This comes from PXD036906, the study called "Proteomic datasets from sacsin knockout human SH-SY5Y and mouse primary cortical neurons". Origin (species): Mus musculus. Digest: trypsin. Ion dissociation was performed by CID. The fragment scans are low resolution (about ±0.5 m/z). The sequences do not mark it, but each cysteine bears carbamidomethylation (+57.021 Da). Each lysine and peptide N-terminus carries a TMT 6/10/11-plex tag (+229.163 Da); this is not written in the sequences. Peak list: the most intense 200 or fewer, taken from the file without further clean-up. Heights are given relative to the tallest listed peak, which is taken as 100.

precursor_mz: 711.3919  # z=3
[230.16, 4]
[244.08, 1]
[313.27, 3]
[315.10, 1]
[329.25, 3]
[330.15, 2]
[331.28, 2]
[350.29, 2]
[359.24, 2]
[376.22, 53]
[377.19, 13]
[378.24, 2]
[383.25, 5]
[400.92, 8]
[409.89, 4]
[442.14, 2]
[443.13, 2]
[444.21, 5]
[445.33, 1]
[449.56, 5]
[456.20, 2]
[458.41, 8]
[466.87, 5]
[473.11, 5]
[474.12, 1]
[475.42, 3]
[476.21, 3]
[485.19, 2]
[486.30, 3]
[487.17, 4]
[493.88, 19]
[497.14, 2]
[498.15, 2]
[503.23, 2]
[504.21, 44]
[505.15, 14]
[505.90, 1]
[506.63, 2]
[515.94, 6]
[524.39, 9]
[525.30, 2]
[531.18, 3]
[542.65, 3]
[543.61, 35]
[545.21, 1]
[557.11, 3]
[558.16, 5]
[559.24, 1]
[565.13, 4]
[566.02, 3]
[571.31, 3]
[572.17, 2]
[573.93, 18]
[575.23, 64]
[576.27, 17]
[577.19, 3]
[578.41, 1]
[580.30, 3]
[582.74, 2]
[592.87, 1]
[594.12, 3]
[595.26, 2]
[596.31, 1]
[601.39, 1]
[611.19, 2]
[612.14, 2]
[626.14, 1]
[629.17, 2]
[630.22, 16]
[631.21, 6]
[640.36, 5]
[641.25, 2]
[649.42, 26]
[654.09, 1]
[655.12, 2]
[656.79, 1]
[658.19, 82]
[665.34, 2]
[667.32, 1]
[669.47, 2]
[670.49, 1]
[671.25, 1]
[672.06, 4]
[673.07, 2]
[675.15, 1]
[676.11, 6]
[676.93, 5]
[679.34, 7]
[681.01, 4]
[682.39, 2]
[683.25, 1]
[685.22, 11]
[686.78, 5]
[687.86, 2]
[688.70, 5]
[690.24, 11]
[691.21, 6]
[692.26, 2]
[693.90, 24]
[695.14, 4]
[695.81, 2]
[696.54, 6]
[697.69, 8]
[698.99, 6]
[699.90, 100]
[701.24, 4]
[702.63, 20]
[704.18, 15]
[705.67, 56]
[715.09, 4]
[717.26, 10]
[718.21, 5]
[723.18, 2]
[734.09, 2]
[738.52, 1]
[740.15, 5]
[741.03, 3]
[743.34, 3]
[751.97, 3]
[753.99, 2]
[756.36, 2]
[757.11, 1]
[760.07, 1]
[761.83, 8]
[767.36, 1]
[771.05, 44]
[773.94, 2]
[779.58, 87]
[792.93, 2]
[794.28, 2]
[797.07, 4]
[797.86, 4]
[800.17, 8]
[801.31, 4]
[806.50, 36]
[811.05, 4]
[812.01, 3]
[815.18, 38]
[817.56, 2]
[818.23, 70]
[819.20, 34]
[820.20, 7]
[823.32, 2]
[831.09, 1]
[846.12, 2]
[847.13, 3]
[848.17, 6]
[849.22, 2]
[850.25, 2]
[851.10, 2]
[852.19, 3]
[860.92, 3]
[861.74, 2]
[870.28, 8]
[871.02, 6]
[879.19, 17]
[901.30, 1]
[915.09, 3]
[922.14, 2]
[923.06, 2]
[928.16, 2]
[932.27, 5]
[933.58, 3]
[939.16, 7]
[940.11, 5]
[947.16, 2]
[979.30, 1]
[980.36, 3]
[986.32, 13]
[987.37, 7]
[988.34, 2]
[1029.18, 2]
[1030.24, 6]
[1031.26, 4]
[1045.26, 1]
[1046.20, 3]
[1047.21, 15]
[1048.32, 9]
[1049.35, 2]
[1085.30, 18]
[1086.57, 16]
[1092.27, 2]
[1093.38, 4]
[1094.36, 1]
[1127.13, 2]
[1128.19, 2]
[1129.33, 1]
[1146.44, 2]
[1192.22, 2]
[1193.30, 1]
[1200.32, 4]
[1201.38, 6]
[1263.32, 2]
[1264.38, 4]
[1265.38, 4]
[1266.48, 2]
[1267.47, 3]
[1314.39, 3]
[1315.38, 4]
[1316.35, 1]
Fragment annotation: y1 = 376.22; y1 iso1 = 377.19; b2 = 444.21; b2 iso1 = 445.33; b8++ = 493.88; y2 = 504.21; y2 iso1 = 505.15; y7++ = 524.39; b3 = 531.18; b9++ = 543.61; y8++ = 573.93; y3 = 575.23; y3 iso1 = 576.27; b4 = 630.22; b4 iso1 = 631.21; y10++ or b11++ = 658.19; y4 = 704.18; b5 = 717.26; b5 iso1 = 718.21; b13++ = 779.58; b14++ = 815.18; y5 or b6 = 818.23; b15-H2O++ or b15-NH3++ = 870.28; b15++ = 879.19; y6 = 932.27; b8 = 986.32; b8 iso1 = 987.37; y7 = 1047.21; y7 iso1 = 1048.32; b9 = 1085.30; y8 = 1146.44
Rank 1: TLSVSTPAVDNNEAQK (very high)
PTMs: only the fixed ones; Calculated mass: 2131.1527 Da; Precursor mass error: +0.6 ppm; Bonds covered: 11 of 15; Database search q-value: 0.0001; Source protein: RNA-binding protein 26 (Rbm26, Q6NZN0); Protein's organism: Mus musculus; Measured neutral mass: 2131.154 Da; Stretches of unproven order: T1-L2, T6-A8